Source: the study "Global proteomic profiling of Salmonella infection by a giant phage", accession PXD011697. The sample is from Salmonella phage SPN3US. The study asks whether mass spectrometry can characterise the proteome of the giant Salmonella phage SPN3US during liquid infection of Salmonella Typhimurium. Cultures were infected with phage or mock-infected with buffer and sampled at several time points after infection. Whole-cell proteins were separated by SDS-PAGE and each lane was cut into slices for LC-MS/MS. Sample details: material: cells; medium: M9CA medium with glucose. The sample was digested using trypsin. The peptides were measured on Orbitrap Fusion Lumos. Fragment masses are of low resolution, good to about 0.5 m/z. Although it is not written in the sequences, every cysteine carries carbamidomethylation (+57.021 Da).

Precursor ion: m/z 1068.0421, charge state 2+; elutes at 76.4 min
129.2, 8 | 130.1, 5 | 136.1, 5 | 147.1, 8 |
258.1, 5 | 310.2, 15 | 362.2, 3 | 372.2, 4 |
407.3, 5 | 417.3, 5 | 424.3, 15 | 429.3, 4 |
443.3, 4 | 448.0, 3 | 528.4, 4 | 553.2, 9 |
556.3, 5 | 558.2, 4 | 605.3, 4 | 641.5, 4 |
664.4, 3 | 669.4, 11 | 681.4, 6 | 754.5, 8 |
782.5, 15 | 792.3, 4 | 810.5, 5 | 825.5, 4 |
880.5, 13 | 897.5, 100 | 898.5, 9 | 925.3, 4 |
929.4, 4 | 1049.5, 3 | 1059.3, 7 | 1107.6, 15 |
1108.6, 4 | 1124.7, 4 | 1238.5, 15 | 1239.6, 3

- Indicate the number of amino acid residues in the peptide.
  Number of residues: 17.

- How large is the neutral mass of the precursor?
  Taking the proton mass 1.00728 off the m/z and then multiplying by 2 gives 2134.070 Da.

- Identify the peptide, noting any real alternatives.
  {"RTQGLLLDPIW(+31.99)EQENYK": "90%"}

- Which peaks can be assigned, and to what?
  147.1 [y1+], 310.2 [y2+], 424.3 [y3+], 553.2 [y4+], 681.4 [y5+], 810.5 [y6+], 1238.5 [y9+], 258.1 [b2+], 443.3 [b4+], 556.3 [b5+], 669.4 [b6+], 782.5 [b7+], 897.5 [b8+], 1107.6 [b10+], 407.3 [y3-NH3+], 664.4 [y5-NH3+], 792.3 [y6-H2O+], 880.5 [b8-NH3+], 528.4 [a5+], 641.5 [a6+], 754.5 [a7+], 136.1 [imm Y], 898.5 [b8+ iso1], 1108.6 [b10+ iso1], 1239.6 [y9+ iso1]

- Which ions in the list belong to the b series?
  b2, b4, b5, b6, b7, b8 and b10.

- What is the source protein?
  Putative major capsid protein (SPN3US_0075, G5DEG8), residues 447 to 463.

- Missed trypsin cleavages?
  Missed cleavage count: 1; located after R1.

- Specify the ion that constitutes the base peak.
  At m/z 897.5: b8+, corresponding to the first 8 residues (RTQGLLLD), charge 1+.